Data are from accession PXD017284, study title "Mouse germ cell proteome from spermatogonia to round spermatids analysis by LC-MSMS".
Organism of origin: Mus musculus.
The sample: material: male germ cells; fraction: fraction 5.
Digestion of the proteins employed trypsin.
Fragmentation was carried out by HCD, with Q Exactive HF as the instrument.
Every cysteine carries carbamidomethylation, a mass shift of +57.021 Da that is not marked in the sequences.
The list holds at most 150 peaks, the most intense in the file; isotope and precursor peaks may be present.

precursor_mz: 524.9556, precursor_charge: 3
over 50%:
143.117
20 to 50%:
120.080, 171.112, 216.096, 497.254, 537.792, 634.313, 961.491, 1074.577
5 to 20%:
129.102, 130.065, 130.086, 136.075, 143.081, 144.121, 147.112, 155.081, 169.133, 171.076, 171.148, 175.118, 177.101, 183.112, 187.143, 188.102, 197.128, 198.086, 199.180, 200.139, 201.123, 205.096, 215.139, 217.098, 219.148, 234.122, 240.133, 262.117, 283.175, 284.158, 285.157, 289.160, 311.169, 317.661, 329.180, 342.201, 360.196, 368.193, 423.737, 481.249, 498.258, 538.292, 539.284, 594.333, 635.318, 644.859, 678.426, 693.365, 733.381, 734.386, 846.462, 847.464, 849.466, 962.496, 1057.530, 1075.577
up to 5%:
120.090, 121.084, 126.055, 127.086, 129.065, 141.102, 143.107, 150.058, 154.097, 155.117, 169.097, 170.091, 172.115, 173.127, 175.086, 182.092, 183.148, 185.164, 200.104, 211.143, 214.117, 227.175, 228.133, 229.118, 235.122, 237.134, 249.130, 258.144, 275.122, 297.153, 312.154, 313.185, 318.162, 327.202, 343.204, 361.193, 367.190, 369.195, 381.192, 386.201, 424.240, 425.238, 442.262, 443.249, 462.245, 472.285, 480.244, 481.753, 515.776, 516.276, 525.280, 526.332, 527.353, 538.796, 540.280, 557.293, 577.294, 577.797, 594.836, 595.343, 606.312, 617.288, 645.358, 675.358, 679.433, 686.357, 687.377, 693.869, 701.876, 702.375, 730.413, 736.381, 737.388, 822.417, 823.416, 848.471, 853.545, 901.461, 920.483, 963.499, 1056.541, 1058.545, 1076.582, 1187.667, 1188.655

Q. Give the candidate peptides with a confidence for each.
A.
1. AVNTILDLVHHANR, confident

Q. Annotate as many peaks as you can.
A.
175.118: y1
289.160: y2
360.196: y3
497.254: y4
249.130: y4++
634.313: y5
317.661: y5++
733.381: y6
367.190: y6++
846.462: y7
423.737: y7++
961.491: y8
481.249: y8++
1074.577: y9
537.792: y9++
1187.667: y10
594.333: y10++
644.859: y11++
701.876: y12++
171.112: b2
285.157: b3
386.201: b4
617.288: y5-NH3
693.365: y12-NH3++
368.193: b4-H2O
143.117: a2
187.143: internal TI-CO
188.102: internal NT-CO
197.128: internal TI-H2O
198.086: internal NT-H2O
199.180: internal IL-CO
201.123: internal LD-CO
214.117: internal VN
215.139: internal TI
216.096: internal NT
227.175: internal IL
229.118: internal LD
237.134: internal VH
275.122: internal HH
311.169: internal NTI-H2O
329.180: internal NTI
342.201: internal ILD
442.262: internal NTIL
443.249: internal TILD
144.121: a2 M+1
172.115: b2 M+1
217.098: internal NT M+1
318.162: y5++ M+1
343.204: internal ILD M+1
369.195: b4-H2O M+1
424.240: y7++ M+1
481.753: y8++ M+1
498.258: y4 M+1
538.292: y9++ M+1
538.796: y9++ M+2
594.836: y10++ M+1
595.343: y10++ M+2
635.318: y5 M+1
645.358: y11++ M+1
693.869: y12-NH3++ M+1
702.375: y12++ M+1
734.386: y6 M+1
847.464: y7 M+1
848.471: y7 M+2
962.496: y8 M+1
963.499: y8 M+2
1075.577: y9 M+1
1076.582: y9 M+2

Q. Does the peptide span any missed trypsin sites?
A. None were missed.

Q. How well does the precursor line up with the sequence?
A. The mass error is -5.2 ppm, as the calculated m/z is 524.9584.